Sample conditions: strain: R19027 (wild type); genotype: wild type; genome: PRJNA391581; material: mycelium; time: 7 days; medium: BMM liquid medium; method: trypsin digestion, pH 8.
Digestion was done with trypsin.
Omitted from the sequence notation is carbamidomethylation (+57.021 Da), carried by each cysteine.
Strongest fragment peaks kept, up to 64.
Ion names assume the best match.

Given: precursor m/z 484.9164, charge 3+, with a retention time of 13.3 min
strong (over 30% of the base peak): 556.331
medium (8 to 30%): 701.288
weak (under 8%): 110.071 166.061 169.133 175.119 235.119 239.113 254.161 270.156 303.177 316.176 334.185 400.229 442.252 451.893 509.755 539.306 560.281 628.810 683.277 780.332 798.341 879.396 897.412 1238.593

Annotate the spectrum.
{"immonium H": 110.07, "a2": 169.13, "y1": 175.12, "int PH": 235.12, "int HT": 239.11, "int PR": 254.16, "y4-NH3++": 270.16, "y2": 303.18, "b3-H2O": 316.18, "b3": 334.19, "y3-NH3": 442.25, "y11+++": 451.89, "y8++": 509.76, "y4-NH3": 539.31, "y4": 556.33, "y9++": 560.28, "y10++": 628.81, "b8-H2O": 879.40, "b8": 897.41, "y10-H2O": 1238.59}

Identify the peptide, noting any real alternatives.
VPHTAFEDPRQR
ID confidence: 0.99